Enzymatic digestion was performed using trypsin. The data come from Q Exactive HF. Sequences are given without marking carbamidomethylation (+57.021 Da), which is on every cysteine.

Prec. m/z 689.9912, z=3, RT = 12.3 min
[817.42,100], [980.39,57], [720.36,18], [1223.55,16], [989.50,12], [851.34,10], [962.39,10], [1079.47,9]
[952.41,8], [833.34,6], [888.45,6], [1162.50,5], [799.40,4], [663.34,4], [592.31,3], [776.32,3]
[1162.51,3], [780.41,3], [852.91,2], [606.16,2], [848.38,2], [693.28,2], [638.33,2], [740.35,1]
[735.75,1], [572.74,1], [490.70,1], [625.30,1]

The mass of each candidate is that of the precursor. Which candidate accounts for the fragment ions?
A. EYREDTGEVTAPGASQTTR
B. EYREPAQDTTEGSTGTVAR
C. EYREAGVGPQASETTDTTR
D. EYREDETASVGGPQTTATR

The answer is A.

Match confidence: firm
Fragment assignments:
- b8++, 490.70
- y5+, 592.31
- y6+, 663.34
- b5+, 693.28
- y7+, 720.36
- b6-H2O+, 776.32
- y8-H2O+, 799.40
- y8+, 817.42
- b7-H2O+, 833.34
- b7+, 851.34
- y9+, 888.45
- b8-H2O+, 962.39
- b8+, 980.39
- y10+, 989.50
- b9+, 1079.47
- b10-H2O+, 1162.50